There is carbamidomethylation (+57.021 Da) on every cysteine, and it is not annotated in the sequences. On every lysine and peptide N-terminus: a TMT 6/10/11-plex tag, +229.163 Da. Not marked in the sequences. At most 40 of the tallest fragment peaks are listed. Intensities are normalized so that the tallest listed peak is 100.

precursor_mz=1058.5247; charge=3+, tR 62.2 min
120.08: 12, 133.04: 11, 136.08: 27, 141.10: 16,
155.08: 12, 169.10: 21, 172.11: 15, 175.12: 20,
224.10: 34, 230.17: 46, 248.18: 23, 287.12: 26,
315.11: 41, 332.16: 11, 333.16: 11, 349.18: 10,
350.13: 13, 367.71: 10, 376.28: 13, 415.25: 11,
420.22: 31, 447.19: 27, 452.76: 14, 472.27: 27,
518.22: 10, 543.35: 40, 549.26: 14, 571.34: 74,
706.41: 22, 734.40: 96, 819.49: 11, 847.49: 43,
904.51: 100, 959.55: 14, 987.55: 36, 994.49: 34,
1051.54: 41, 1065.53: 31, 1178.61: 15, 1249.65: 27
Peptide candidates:
1. GQGVYLGM(ox)PGCLPAYDALAGQFIEASSR: 99%
Elemental formula: C137[13C]4H218N35[15N]O43S2; Precursor mass error: -0.1 ppm; Explained intensity: 86%; Source protein: Endoplasmic reticulum resident protein 29 (Erp29, P52555); Species: Rattus norvegicus
Labelled peaks: imm. F = 120.08 | imm. C(cam) = 133.04 | imm. Y = 136.08 | internal PA-CO = 141.10 | internal PG = 155.08 | internal PA = 169.10 | y1 = 175.12 | cleaved tag = 230.17 | internal PGC = 315.11 | y3-NH3 = 332.16 | internal GQF = 333.16 | y3 = 349.18 | internal AYD = 350.13 | b2 = 415.25 | y4 = 420.22 | internal PAYD = 447.19 | b3 = 472.27 | internal PAYDA = 518.22 | a4 = 543.35 | y5 = 549.26 | b4 = 571.34 | a5 = 706.41 | b5 = 734.40 | a6 = 819.49 | b6 = 847.49 | b7 = 904.51 | b8-CH4SO = 987.55 | y9 = 994.49 | b8 = 1051.54 | y10 = 1065.53 | y11 = 1178.61 | y12 = 1249.65

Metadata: The specimen is from Rattus norvegicus. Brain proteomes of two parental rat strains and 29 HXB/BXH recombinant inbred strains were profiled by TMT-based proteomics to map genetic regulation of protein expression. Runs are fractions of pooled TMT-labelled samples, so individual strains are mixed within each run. Conditions of this sample: material: whole brain. Protease used: trypsin. MS2 spectra: HCD, acquired on Orbitrap Fusion.